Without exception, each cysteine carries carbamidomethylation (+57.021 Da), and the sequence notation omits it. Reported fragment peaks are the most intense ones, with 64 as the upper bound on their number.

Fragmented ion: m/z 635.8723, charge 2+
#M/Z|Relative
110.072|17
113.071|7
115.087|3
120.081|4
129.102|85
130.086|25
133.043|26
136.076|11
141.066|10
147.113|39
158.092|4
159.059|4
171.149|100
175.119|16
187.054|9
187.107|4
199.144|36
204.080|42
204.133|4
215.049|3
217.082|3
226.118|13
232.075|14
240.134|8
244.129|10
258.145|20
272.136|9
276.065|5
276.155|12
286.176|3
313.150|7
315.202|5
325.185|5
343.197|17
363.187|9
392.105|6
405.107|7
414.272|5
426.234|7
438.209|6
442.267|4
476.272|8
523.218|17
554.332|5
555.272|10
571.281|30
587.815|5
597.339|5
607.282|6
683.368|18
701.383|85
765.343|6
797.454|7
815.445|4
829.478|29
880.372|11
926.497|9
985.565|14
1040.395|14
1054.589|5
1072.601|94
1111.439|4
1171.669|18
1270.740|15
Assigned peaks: 147.113 -> y1+, 276.155 -> y2+, 476.272 -> y4+, 701.383 -> y6+, 829.478 -> y7+, 985.565 -> y9+, 1072.601 -> y10+, 1171.669 -> y11+, 199.144 -> b2+, 286.176 -> b3+, 343.197 -> b4+, 442.267 -> b5+, 129.102 -> y1-H2O+, 130.086 -> y1-NH3+, 258.145 -> y2-H2O+, 683.368 -> y6-H2O+, 1054.589 -> y10-H2O+, 325.185 -> b4-H2O+, 171.149 -> a2+, 315.202 -> a4+, 414.272 -> a5+, 1270.740 -> precursor+, 187.107 -> internal-VS, 226.118 -> internal-PQ, 244.129 -> internal-VSG, 313.150 -> internal-PQS, 426.234 -> internal-PQSL
Candidate: VVSGVKPQSLEK
ID confidence: 99%
Theoretical neutral mass: 1269.7293 Da | Bonds covered: 9 of 11 | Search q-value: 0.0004 | Neutral mass: 1269.730 Da | Residues whose order the peaks leave open: P7-Q8, S9-L10

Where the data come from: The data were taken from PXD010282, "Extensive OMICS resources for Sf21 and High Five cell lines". Species in the dataset: Spodoptera frugiperda and Trichoplusia ni. Proteolytic enzyme: trypsin. Note that fragments of known charge are reported as if singly charged.